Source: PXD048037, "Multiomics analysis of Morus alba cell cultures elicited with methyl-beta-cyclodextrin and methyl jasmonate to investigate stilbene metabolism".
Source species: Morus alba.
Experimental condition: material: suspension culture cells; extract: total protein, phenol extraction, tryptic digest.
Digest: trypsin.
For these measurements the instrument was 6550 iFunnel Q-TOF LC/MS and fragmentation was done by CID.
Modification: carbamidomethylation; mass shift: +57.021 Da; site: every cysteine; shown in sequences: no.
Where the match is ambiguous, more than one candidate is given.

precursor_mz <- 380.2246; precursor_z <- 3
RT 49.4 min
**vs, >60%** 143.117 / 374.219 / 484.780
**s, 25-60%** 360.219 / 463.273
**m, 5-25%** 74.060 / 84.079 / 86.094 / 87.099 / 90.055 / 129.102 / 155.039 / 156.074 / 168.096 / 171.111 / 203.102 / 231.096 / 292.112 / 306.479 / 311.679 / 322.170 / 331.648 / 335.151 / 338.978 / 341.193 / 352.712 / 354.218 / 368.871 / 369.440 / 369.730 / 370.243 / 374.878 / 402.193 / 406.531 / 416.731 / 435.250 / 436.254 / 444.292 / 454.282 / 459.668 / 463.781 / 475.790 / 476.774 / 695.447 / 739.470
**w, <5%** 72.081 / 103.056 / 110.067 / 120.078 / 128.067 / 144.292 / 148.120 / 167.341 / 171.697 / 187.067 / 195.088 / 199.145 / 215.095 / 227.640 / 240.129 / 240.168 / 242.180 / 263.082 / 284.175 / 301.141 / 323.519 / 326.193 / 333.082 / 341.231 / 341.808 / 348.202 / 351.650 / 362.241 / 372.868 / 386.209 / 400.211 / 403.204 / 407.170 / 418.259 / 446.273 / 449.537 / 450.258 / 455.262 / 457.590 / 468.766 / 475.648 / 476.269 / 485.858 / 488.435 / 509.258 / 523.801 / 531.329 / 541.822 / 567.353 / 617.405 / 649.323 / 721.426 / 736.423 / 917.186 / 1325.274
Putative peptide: GLTEK(+43.01)ILGHK
Confidence in the match: 0.85
Mods: carbamylation on K5 | Molecular formula: C50H87N15O15 | Monoisotopic mass: 1137.6506 Da | Precursor error: +1.2 ppm
Fragment assignments: 143.117 -> a2, 374.219 -> prec-H2O+++, 484.780 -> y8++, 171.111 -> b2, 86.094 -> imm(L/I), 231.096 -> internal TE, 74.060 -> y1++, 341.193 -> y3, 454.282 -> y4, 129.102 -> y1-H2O, 203.102 -> internal TE-CO, 369.730 -> y6++, 84.079 -> imm(K-NH3), 323.519 -> y8+++, 721.426 -> y6-NH3, 227.640 -> y4++, 567.353 -> y5, 476.269 -> y8-NH3++, 284.175 -> y2, 195.088 -> internal GH